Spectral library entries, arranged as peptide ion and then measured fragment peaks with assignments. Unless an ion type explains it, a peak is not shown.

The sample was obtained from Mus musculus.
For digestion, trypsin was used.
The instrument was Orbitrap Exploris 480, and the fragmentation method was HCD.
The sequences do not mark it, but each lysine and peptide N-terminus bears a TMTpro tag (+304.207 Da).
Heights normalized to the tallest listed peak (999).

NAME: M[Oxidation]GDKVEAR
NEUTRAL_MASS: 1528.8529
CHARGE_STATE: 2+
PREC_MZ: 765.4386
#	Mass	rel_int	Annotation
1	1337.741	25	b7-H2O
2	1220.719	43	b6-CH4SO
3	1078.623	68	y7
4	1021.603	14	y6
5	906.574	213	y5
6	889.548	17	y5-NH3
7	756.924	16	parent-NH3²⁺
8	733.439	999	parent-CH4SO²⁺
9	624.300	14	b3
10	560.303	66	b3-CH4SO
11	539.815	19	y7²⁺
12	474.268	22	y4
13	453.790	53	y5²⁺
14	375.200	18	y3
15	305.215	25	whole tag
16	246.157	226	y2
17	175.120	81	y1
END
Chance of being right: 99%

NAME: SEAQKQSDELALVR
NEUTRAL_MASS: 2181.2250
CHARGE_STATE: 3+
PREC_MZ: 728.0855
#	Mass	rel_int	Annotation
1	1462.860	77	y10
2	1030.555	270	y9
3	902.498	299	y8
4	898.491	103	b11²⁺
5	862.972	99	b10²⁺
6	831.482	234	y12²⁺
7	815.463	96	y7
8	806.431	304	b9²⁺
9	787.452	66	y11-NH3²⁺
10	741.909	117	b8²⁺
11	720.389	200	b4
12	700.438	999	y6
13	592.328	205	b3
14	576.849	102	b5²⁺
15	571.395	328	y5
16	521.291	200	b2
17	392.248	115	b1
18	305.215	375	whole tag
19	274.188	70	y2
20	257.162	105	y2-NH3
21	175.120	819	y1
22	158.093	75	y1-NH3
END
Chance of being right: 99%

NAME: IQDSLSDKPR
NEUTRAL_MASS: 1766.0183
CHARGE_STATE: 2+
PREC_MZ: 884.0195
#	Mass	rel_int	Annotation
1	1349.740	162	y9
2	1332.714	81	y9-NH3
3	1331.726	47	y9-H2O
4	1221.681	103	y8
5	1204.655	26	y8-NH3
6	1106.654	835	y7
7	1089.626	42	y7-NH3
8	1088.645	37	y7-H2O
9	1063.564	166	b7
10	1019.622	46	y6
11	948.535	26	b6
12	906.537	92	y5
13	889.512	28	y5-NH3
14	875.508	128	parent-NH3²⁺
15	875.015	69	parent-H2O²⁺
16	861.505	46	b5
17	819.504	57	y4
18	802.479	33	y4-NH3
19	748.422	49	b4
20	704.477	999	y3
21	687.450	110	y3-NH3
22	661.387	263	b3
23	553.830	148	y7²⁺
24	546.360	89	b2
25	530.365	90	int KP
26	418.300	300	b1
27	390.304	186	a1
28	305.215	198	whole tag
29	272.173	144	y2
30	175.120	128	y1
END
Chance of being right: 99%

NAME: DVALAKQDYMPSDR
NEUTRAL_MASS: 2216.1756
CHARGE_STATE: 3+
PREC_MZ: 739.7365
#	Mass	rel_int	Annotation
1	1627.839	47	y11
2	1514.763	92	y10
3	1443.722	45	y9
4	1011.425	128	y8
5	899.482	123	y13²⁺
6	883.365	156	y7
7	872.486	50	b10²⁺
8	814.429	43	y11²⁺
9	806.967	103	b9²⁺
10	774.471	140	b5
11	768.338	999	y6
12	747.434	46	int AKQD
13	725.435	206	b8²⁺
14	703.434	231	b4
15	676.398	49	int KQD
16	605.274	116	y5
17	603.892	103	b6²⁺
18	590.349	342	b3
19	519.312	181	b2
20	491.317	48	a2
21	474.232	414	y4
22	457.205	251	y4-NH3
23	420.242	432	b1
24	392.247	46	a1
25	377.179	40	y3
26	305.215	128	whole tag
27	175.120	751	y1
28	158.093	79	y1-NH3
29	136.076	61	Y immonium
30	112.088	53	R-NH3 immonium
END
Chance of being right: 99%

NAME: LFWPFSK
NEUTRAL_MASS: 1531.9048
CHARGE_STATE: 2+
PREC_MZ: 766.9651
#	Mass	rel_int	Annotation
1	1115.626	80	y6
2	1082.602	30	b6
3	995.573	28	b5
4	968.556	173	y5
5	951.531	28	y5-NH3
6	782.477	999	y4
7	764.466	44	y4-H2O
8	751.450	287	b3
9	723.455	293	a3
10	685.423	68	y3
11	565.369	671	b2
12	538.354	259	y2
13	537.374	154	a2
14	520.344	14	y2-H2O
15	451.321	244	y1
16	418.299	707	b1
17	390.304	281	a1
18	334.156	40	int FW
19	332.161	29	int PFS
20	306.160	17	int FW-CO
21	305.215	301	whole tag
22	245.129	14	int PF
23	217.134	30	int PF-CO
24	159.092	60	W immonium
25	120.081	120	F immonium
END
Chance of being right: 99%